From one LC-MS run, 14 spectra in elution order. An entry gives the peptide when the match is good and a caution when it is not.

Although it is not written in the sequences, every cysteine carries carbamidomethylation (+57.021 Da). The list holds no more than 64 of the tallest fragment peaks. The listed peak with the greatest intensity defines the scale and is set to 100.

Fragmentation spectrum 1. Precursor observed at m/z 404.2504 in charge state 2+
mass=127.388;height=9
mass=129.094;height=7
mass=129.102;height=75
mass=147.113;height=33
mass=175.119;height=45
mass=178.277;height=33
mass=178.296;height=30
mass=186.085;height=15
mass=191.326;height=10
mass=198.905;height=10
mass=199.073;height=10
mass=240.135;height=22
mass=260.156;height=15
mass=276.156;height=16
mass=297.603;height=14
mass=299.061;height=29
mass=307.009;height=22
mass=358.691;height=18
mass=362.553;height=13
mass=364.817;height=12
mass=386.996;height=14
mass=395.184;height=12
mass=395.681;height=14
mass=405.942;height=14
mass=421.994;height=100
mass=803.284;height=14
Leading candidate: KPGPPRR (confidence 0.40)
Observed mass: 806.486 Da
Peaks accounted for: 175.119 [y_1]

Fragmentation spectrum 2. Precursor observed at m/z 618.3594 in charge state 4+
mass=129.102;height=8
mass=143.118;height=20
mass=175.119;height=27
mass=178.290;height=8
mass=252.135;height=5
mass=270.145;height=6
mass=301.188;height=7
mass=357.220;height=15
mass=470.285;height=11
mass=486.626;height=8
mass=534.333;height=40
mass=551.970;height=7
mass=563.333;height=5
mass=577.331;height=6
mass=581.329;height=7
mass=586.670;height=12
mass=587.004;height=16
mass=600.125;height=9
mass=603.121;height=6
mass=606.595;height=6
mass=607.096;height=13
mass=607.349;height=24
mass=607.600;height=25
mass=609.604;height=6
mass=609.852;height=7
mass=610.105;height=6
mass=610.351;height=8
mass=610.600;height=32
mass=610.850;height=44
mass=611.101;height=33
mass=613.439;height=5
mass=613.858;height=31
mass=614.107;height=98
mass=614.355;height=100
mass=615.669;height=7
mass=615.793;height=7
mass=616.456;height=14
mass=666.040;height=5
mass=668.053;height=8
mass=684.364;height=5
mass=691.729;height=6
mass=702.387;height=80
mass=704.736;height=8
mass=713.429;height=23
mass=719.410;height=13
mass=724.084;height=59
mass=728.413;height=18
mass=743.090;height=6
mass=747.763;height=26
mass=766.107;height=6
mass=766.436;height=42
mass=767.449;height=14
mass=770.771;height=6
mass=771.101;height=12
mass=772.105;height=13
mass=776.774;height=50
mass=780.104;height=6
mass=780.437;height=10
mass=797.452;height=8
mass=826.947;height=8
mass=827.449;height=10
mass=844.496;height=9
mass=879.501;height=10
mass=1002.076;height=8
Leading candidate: none found
Observed mass: 2469.408 Da

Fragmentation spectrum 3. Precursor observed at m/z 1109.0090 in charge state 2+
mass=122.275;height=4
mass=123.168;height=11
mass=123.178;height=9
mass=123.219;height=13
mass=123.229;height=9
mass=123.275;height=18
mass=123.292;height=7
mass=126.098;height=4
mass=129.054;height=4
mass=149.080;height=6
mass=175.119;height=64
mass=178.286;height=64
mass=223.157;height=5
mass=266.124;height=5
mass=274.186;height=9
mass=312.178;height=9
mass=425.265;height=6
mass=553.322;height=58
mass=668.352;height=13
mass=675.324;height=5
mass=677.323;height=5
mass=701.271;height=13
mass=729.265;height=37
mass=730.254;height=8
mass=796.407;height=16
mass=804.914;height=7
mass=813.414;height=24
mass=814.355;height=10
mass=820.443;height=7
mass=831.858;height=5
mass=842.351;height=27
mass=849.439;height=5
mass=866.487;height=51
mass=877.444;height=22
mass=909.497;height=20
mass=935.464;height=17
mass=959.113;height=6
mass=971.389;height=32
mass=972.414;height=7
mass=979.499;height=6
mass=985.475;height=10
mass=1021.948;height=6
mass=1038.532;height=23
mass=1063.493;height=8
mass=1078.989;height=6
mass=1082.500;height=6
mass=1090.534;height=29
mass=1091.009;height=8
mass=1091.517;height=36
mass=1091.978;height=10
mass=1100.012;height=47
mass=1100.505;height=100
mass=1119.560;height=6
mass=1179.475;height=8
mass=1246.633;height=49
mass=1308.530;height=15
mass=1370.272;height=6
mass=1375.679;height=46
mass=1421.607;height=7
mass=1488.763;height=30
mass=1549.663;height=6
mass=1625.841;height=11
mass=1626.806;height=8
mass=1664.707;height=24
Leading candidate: CSSEGAHLEHAELQDQLHR (confidence 0.99)
Precursor mass error: +0.3 ppm | Backbone bonds with an ion: 14 of 18 | Protein's organism: Mus musculus | Observed mass: 2216.003 Da
Peaks accounted for: 175.119 [y_1], 312.178 [y_2], 425.265 [y_3], 553.322 [y_4], 668.352 [y_5], 796.407 [y_6], 909.497 [y_7], 1038.532 [y_8], 1246.633 [y_10], 1375.679 [y_11], 1488.763 [y_12], 1625.841 [y_13], 813.414 [y_13++], 877.444 [y_15++], 985.475 [y_17++], 729.265 [b_7], 842.351 [b_8], 971.389 [b_9], 1179.475 [b_11], 1308.530 [b_12], 1421.607 [b_13], 1549.663 [b_14], 1664.707 [b_15], 1021.948 [b_18++], 701.271 [a_7], 814.355 [a_8], 1100.012 [prec-H2O++], 1100.505 [prec-NH3++], 266.124 [int. GAH]

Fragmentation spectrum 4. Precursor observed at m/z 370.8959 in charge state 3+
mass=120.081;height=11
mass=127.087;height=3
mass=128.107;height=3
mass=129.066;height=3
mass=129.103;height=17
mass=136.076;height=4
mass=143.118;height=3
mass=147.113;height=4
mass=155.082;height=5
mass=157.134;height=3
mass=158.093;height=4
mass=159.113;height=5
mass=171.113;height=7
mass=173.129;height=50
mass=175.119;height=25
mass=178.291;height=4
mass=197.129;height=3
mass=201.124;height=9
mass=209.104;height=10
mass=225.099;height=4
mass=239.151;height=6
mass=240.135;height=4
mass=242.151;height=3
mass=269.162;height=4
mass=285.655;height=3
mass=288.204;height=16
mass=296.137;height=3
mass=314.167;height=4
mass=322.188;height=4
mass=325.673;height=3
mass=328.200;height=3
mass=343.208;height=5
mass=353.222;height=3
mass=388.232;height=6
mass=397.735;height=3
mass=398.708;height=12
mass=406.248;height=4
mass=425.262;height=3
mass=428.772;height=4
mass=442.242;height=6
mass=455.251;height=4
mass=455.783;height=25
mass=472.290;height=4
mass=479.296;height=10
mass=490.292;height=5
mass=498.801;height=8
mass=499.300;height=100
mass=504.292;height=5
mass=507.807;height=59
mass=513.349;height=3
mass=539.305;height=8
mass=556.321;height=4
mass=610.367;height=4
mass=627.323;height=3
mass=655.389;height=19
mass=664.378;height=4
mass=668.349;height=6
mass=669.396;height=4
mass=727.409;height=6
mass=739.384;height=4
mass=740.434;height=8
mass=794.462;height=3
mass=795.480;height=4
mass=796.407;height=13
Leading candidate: LSVRPGIGGVR (confidence 0.95)
Precursor mass error: -0.9 ppm | Backbone bonds with an ion: 7 of 10 | Protein's organism: Mus musculus | Observed mass: 1109.666 Da
Peaks accounted for: 175.119 [y_1], 388.232 [y_4], 655.389 [y_7], 328.200 [y_7++], 406.248 [y_8++], 455.783 [y_9++], 499.300 [y_10++], 201.124 [b_2], 610.367 [b_6], 158.093 [y_1-NH3], 794.462 [y_8-NH3], 397.735 [y_8-NH3++], 490.292 [y_10-H2O++], 353.222 [b_7-H2O++], 173.129 [a_2], 127.087 [int. PG-CO], 143.118 [int. GI-CO], 155.082 [int. PG], 171.113 [int. GI], 343.208 [int. SVR]
Likely interfering peptide: SILGAENHLR [z=3] - 288.204 [y_2], 425.262 [y_3], 539.305 [y_4], 668.349 [y_5], 739.384 [y_6], 796.407 [y_7]

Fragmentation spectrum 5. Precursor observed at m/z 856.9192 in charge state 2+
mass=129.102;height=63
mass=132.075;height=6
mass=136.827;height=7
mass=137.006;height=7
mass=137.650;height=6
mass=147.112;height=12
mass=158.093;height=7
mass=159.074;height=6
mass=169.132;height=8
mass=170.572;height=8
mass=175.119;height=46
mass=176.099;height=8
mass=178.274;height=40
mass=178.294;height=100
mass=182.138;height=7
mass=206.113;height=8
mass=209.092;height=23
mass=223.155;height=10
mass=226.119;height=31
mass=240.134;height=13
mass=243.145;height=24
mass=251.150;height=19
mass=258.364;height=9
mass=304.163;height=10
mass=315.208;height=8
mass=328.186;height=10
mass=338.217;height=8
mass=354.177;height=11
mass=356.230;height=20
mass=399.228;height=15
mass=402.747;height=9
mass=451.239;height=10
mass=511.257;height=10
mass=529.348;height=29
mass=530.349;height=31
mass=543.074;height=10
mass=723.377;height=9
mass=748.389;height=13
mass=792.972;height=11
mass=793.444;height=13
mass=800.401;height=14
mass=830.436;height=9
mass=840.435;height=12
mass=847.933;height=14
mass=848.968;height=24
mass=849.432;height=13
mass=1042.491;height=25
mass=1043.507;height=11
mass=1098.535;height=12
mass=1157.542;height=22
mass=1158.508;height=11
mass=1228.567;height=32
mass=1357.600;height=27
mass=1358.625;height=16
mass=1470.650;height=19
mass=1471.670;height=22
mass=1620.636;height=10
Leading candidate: NKLEADYMASSSQLR (confidence 0.99)
Precursor mass error: +2.3 ppm | Backbone bonds with an ion: 7 of 14 | Protein's organism: Mus musculus | Observed mass: 1711.824 Da
Peaks accounted for: 175.119 [y_1], 748.389 [y_7], 1042.491 [y_9], 1157.542 [y_10], 1228.567 [y_11], 1357.600 [y_12], 243.145 [b_2], 356.230 [b_3], 158.093 [y_1-NH3], 399.228 [y_3-NH3], 226.119 [b_2-NH3], 338.217 [b_3-H2O]

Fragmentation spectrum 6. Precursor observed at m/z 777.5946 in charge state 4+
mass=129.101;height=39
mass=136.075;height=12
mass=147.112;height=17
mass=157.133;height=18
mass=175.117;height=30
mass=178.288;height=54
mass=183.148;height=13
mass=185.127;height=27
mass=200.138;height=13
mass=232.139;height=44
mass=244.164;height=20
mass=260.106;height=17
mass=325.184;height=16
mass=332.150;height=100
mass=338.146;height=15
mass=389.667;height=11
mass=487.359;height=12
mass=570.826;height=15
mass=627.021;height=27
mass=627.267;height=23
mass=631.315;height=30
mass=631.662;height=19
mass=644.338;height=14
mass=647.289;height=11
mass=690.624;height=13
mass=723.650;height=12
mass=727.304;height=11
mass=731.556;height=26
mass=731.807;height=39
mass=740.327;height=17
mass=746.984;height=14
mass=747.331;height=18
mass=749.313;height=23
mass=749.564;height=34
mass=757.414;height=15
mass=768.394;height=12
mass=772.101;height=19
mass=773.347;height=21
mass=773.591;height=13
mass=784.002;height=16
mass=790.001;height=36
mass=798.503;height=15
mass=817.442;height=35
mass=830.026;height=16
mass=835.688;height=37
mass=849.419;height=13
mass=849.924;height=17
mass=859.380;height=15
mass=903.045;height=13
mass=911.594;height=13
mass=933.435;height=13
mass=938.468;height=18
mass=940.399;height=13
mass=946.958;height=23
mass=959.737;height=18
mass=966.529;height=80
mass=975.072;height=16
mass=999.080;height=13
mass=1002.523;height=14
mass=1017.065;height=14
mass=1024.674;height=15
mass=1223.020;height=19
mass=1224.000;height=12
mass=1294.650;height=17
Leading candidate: IASEMAHEAVELTSSEMRGNGEDCRDGR (confidence 0.90)
Precursor mass error: -0.3 ppm | Backbone bonds with an ion: 13 of 27 | Protein's organism: Mus musculus | Observed mass: 3106.349 Da
Peaks accounted for: 175.117 [y_1], 232.139 [y_2], 332.150 [y_5++], 389.667 [y_6++], 647.289 [y_17+++], 746.984 [y_20+++], 790.001 [y_21+++], 835.688 [y_22+++], 859.380 [y_23+++], 903.045 [y_24+++], 975.072 [y_26+++], 731.556 [y_26++++], 749.313 [y_27++++], 185.127 [b_2], 740.327 [b_7], 940.399 [b_9], 1223.020 [b_23++], 157.133 [a_2], 244.164 [a_3], 773.347 [prec-NH3++++], 731.807 [y_26++++ isotope], 749.564 [y_27++++ isotope], 773.591 [prec-NH3++++ isotope]

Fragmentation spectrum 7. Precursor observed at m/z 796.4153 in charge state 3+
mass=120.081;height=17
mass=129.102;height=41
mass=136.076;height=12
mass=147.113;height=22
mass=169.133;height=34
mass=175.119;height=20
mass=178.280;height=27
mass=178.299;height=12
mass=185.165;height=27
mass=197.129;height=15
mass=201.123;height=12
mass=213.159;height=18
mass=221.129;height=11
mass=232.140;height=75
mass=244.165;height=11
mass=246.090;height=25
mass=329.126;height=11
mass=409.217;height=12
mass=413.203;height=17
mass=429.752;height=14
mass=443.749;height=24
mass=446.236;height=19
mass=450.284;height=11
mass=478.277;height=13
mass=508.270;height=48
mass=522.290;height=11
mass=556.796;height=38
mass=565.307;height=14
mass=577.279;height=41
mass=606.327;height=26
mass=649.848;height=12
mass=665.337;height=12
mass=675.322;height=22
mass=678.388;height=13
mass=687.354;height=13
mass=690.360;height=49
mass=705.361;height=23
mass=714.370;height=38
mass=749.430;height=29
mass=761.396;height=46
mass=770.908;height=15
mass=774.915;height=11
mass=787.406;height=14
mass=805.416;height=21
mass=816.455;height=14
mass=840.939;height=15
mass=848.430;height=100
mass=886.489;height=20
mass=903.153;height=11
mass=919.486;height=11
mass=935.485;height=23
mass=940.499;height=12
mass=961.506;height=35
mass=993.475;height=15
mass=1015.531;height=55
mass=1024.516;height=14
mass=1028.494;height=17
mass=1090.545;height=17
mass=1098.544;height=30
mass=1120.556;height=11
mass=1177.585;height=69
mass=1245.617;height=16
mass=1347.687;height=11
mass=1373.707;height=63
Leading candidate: LDYGQHVVAGTPGRVFDMIRR (confidence 0.15) or APRAHGAPQQPGVTQLSQATDTR (confidence 0.10)
Observed mass: 2386.224 Da
Peaks accounted for for the leading candidate: 175.119 [y_1], 690.360 [y_5], 919.486 [y_7-NH3], 961.506 [y_17-NH3++], 840.939 [b_16-NH3++], 1098.544 [b_20-NH3++], 201.123 [a_2], 120.081 [immonium F], 136.076 [immonium Y]
Likely interfering peptide: VLQHSLAHEPVSELSALMVDGR [z=3] - 213.159 [b_2], 232.140 [y_2], 446.236 [y_4], 478.277 [b_4], 565.307 [b_5], 577.279 [y_5], 749.430 [b_7], 761.396 [y_7], 848.430 [y_8], 886.489 [b_8], 1015.531 [b_9], 1177.585 [y_11], 1373.707 [y_13]

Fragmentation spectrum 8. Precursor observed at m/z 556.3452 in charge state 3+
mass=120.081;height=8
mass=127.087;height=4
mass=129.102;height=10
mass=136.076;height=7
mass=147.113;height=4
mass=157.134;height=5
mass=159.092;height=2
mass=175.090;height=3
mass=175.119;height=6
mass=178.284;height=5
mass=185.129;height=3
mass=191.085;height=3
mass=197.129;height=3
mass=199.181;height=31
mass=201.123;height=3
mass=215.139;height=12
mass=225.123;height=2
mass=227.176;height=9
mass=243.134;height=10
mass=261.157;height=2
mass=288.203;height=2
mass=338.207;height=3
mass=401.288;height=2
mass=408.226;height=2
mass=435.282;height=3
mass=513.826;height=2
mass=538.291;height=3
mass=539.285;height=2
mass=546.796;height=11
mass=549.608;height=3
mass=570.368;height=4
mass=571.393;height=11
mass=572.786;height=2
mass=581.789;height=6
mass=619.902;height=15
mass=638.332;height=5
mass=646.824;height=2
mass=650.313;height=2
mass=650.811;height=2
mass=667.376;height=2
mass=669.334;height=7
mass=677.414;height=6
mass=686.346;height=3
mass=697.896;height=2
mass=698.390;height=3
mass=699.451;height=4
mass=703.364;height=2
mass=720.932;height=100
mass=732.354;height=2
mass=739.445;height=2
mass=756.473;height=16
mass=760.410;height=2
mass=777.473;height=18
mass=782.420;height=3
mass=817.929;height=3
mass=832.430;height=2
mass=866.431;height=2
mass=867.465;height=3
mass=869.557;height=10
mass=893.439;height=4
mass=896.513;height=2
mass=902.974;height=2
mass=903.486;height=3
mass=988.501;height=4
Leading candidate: IISDVLIREQLVLR (confidence 0.99)
Precursor mass error: -0.2 ppm | Backbone bonds with an ion: 8 of 13 | Protein's organism: Mus musculus | Observed mass: 1666.014 Da
Peaks accounted for: 175.119 [y_1], 288.203 [y_2], 513.826 [y_8++], 570.368 [y_9++], 619.902 [y_10++], 677.414 [y_11++], 720.932 [y_12++], 777.473 [y_13++], 227.176 [b_2], 739.445 [y_6-H2O], 199.181 [a_2], 201.123 [int. IS]

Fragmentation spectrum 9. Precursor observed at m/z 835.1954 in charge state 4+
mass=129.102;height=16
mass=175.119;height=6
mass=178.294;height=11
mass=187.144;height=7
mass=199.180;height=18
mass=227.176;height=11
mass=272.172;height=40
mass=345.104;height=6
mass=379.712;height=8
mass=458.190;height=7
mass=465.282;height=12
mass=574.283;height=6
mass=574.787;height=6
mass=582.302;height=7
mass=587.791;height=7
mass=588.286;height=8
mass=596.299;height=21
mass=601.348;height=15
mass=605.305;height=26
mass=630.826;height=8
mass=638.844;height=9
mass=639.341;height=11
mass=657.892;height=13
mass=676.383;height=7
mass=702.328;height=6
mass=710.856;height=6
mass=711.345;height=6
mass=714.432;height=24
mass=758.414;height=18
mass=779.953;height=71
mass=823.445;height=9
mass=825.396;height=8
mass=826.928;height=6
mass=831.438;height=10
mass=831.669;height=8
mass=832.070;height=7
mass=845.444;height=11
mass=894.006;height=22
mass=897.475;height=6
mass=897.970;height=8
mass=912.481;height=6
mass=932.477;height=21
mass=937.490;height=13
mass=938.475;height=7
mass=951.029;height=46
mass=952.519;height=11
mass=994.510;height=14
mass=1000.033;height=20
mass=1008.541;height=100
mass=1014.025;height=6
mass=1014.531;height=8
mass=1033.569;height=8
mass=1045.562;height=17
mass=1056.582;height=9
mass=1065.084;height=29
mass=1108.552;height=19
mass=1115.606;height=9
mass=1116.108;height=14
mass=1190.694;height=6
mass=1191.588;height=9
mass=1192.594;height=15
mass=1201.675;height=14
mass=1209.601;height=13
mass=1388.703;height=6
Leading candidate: unknown
Observed mass: 3336.752 Da

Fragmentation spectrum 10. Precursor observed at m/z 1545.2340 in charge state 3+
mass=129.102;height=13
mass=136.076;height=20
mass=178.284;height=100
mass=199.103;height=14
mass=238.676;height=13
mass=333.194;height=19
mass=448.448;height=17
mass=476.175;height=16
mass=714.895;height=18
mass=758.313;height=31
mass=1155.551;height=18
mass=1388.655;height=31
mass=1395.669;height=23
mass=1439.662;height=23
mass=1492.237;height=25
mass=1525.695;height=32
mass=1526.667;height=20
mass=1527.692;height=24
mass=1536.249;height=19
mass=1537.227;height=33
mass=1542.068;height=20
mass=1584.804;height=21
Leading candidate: not identified
Observed mass: 4632.680 Da

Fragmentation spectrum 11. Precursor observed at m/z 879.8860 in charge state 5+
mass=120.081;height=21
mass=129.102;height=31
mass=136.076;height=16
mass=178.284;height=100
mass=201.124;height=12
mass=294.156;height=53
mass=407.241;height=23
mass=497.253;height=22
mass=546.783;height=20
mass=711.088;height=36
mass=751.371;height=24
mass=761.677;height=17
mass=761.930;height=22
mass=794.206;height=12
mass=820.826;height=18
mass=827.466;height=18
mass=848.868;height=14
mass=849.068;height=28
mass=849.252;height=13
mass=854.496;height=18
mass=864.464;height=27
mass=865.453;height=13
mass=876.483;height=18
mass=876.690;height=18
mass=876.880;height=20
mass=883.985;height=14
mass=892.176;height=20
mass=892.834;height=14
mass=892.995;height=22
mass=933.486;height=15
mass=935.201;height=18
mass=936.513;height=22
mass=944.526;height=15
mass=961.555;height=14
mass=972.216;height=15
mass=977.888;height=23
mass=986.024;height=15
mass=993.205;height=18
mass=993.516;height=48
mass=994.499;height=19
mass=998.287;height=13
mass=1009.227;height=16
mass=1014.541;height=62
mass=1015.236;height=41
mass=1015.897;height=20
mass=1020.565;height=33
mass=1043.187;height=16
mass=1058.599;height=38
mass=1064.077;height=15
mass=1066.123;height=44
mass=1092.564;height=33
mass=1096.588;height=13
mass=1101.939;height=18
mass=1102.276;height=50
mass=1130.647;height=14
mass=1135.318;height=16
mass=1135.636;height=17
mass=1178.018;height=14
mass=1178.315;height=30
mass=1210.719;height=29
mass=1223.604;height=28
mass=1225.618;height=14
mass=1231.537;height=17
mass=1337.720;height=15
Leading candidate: VGHLSEGAIEVMIQQENTSIKPILQVINIRPISTGNRSPR (confidence 0.90)
Precursor mass error: +1.8 ppm | Backbone bonds with an ion: 12 of 39 | Protein's organism: Mus musculus | Observed mass: 4394.394 Da
Peaks accounted for: 1066.123 [y_19++], 711.088 [y_19+++], 892.176 [y_24+++], 935.201 [y_25+++], 977.888 [y_26+++], 1020.565 [y_27+++], 1101.939 [y_29+++], 294.156 [b_3], 407.241 [b_4], 751.371 [b_8], 864.464 [b_9], 993.516 [b_10], 497.253 [b_10++], 1092.564 [b_11], 546.783 [b_11++], 1223.604 [b_12], 129.102 [a_2], 876.483 [prec-NH3^5], 876.690 [prec-NH3^5 isotope], 1102.276 [y_29+++ isotope]

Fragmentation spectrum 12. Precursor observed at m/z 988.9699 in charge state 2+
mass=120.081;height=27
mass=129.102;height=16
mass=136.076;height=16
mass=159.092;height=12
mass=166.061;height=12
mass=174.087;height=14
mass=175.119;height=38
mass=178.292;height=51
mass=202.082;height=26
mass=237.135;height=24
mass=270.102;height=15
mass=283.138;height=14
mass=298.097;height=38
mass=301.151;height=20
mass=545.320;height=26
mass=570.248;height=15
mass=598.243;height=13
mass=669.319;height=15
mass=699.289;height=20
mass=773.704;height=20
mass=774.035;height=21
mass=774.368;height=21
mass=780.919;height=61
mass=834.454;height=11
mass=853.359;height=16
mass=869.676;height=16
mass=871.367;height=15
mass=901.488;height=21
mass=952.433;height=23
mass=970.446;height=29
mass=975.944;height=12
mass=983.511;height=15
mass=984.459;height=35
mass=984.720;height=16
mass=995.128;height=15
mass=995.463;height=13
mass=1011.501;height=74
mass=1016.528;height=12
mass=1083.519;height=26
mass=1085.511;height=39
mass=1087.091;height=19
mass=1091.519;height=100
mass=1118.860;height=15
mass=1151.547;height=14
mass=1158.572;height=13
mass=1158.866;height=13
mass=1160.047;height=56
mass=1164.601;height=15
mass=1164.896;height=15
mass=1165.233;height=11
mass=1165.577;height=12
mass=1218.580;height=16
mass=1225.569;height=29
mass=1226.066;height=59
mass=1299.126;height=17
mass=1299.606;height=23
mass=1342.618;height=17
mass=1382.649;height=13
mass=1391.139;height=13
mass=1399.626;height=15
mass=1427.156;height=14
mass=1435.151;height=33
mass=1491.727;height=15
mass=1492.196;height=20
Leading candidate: unidentified
Observed mass: 1975.925 Da

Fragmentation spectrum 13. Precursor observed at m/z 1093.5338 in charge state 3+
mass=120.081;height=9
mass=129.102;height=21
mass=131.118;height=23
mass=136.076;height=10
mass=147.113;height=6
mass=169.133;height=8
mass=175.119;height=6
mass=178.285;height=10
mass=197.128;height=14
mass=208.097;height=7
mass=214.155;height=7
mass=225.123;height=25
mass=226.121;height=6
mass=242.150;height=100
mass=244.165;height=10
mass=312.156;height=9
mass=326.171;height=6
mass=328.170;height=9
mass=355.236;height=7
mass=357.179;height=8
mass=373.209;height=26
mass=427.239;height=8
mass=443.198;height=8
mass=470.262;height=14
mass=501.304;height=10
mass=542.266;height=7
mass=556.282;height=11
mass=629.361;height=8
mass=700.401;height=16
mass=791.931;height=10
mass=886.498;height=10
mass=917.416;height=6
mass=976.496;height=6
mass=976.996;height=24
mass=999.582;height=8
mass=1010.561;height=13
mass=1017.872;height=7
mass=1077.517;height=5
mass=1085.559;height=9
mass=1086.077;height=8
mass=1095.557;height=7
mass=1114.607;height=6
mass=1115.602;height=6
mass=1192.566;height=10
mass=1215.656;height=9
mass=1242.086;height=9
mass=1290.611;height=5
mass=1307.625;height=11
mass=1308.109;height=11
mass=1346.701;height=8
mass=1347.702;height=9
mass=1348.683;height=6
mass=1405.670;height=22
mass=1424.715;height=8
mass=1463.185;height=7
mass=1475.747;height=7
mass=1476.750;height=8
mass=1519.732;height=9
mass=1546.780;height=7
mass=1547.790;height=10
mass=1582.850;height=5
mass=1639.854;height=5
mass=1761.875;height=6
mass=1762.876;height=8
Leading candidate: LQIDPVMVETMEMSQAEMTDLSVAQKPEK (confidence 0.90)
Precursor mass error: +6.3 ppm | Backbone bonds with an ion: 16 of 28 | Observed mass: 3277.580 Da
Peaks accounted for: 147.113 [y_1], 373.209 [y_3], 501.304 [y_4], 629.361 [y_5], 700.401 [y_6], 886.498 [y_8], 999.582 [y_9], 1114.607 [y_10], 1215.656 [y_11], 1346.701 [y_12], 1475.747 [y_13], 1546.780 [y_14], 1761.875 [y_16], 242.150 [b_2], 355.236 [b_3], 470.262 [b_4], 129.102 [y_1-H2O], 225.123 [b_2-NH3], 214.155 [a_2], 312.156 [int. DPV], 326.171 [int. IDP], 328.170 [int. PVM], 357.179 [int. QID], 427.239 [int. PVMV], 443.198 [int. DPVM], 556.282 [int. PVMVE], 1115.602 [y_10 isotope], 1347.702 [y_12 isotope], 1476.750 [y_13 isotope], 1547.790 [y_14 isotope], 1762.876 [y_16 isotope]

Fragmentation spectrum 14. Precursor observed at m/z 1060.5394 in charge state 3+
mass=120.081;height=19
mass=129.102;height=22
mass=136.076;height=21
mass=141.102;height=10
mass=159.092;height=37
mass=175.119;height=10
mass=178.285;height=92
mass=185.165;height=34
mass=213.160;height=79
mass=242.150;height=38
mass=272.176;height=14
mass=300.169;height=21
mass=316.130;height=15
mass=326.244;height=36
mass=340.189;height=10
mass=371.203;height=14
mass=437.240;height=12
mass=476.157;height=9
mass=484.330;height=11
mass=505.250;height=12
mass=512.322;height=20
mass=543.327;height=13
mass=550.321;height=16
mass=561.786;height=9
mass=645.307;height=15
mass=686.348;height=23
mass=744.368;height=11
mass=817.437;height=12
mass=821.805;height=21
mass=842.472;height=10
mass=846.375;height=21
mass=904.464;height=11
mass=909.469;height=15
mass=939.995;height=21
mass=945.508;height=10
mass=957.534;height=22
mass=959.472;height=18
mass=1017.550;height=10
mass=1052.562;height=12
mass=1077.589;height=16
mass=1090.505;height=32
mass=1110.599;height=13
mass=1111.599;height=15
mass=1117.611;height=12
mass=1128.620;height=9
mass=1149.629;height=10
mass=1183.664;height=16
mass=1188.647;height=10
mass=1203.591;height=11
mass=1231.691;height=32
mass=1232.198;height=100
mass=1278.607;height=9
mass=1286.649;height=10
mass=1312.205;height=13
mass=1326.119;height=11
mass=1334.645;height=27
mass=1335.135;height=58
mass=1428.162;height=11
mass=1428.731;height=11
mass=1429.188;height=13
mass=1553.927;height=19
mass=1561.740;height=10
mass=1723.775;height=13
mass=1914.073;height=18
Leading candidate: LVIWPGFTTSILQYENNIMLCTDVSHK (confidence 0.90)
Precursor mass error: +4.2 ppm | Backbone bonds with an ion: 10 of 26 | Protein's organism: Mus musculus | Observed mass: 3178.596 Da
Peaks accounted for: 371.203 [y_3], 686.348 [y_6], 846.375 [y_7], 959.472 [y_8], 1090.505 [y_9], 1203.591 [y_10], 1723.775 [y_14], 1334.645 [y_23++], 213.160 [b_2], 326.244 [b_3], 512.322 [b_4], 129.102 [y_1-H2O], 1326.119 [y_23-NH3++], 185.165 [a_2], 484.330 [a_4], 120.081 [immonium F], 136.076 [immonium Y], 159.092 [immonium W]

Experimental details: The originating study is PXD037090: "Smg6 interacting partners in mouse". The sample was sourced from Mus musculus. The study asks how the NMD endonuclease SMG6 acts in male germ cells and whether it links to the chromatoid body and the piRNA pathway. Testis lysates from adult mice were immunoprecipitated with anti-SMG6, anti-SMG7 or rabbit IgG control, and the bound proteins were identified by mass spectrometry. Sample details: material: chromatoid body from testis; genotype: control (Smg6 floxed, Ngn3-Cre negative); extract: DDX4 immunoprecipitation (chromatoid body isolation). Protein digestion was performed with trypsin. Setup: LTQ Orbitrap Elite, HCD.